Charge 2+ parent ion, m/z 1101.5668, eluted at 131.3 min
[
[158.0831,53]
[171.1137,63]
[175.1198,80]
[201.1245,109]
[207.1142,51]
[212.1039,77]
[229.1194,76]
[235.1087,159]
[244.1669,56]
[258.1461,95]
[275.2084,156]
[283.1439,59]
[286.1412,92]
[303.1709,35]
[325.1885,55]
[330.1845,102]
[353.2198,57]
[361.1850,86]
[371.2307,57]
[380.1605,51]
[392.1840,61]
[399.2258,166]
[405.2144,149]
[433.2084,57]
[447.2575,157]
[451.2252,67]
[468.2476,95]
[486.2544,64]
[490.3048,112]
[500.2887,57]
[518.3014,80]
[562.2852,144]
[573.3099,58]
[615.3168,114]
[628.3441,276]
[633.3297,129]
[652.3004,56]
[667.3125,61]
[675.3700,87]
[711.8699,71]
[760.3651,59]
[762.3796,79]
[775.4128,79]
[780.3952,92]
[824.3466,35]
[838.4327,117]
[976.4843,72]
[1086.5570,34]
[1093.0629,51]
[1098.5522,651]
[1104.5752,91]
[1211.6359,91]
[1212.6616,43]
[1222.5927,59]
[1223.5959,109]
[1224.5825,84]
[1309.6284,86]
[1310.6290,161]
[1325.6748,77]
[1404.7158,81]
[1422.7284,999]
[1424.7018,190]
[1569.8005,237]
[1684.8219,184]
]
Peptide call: FSLGLDFPNLPYYIDGDKK
Reliability: firm
Other candidates: nothing close
Modified residues: none; Theoretical neutral mass: 2201.1045 Da; Precursor mass error: +6.6 ppm; Matched intensity: 71%; Cleavages seen: 13 of 18; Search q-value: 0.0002; Order not shown by the fragments: F1-S2, L3-G4, P11-Y12, G16-D17
Fragment matches: {"1422.7284": "y12", "1098.5522": "y9", "1569.8005": "y13", "1684.8219": "y14", "399.2258": "internal LGLD", "235.1087": "b2", "447.2575": "y4", "275.2084": "y2", "405.2144": "b4", "562.2852": "y5", "633.3297": "b6", "838.4327": "y7", "615.3168": "b6-18", "490.3048": "a5", "201.1245": "internal SL", "330.1845": "b3-18", "258.1461": "internal SLG", "780.3952": "b7", "286.1412": "internal GLD", "1211.6359": "y10", "1104.5752": "b10", "675.3700": "y6", "1404.7158": "y12-18", "518.3014": "b5", "762.3796": "b7-18", "212.1039": "internal PN", "1325.6748": "y11", "229.1194": "internal LD", "711.8699": "y12^2", "171.1137": "internal LG", "392.1840": "internal YID", "500.2887": "b5-18", "371.2307": "internal SLGL", "433.2084": "internal GLDF", "652.3004": "internal PYYID", "325.1885": "internal PNL", "207.1142": "a2", "1086.5570": "b10-18"}

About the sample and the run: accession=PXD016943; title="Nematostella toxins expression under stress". Sample origin: Nematostella vectensis. Peptides were generated by digestion with trypsin. Which instrument and fragmentation? Q Exactive and HCD.